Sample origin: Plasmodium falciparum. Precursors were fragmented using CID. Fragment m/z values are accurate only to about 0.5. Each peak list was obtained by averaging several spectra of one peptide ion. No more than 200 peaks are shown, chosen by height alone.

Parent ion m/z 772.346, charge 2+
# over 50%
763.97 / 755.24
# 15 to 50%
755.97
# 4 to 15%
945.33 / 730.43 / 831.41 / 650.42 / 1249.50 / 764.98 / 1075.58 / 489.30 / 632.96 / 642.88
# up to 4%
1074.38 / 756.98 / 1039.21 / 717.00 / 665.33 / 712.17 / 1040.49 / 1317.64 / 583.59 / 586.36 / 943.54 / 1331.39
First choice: INNQENNNNNNNK
How sure: 0.90
Monoisotopic mass: 1542.6771 Da
Share of listed intensity explained: 11%
Order not shown by the fragments: I1-Q4, N10-K13
Labelled peaks: y8 945.33 | y7 831.41 | y4 489.30 | y9 1074.38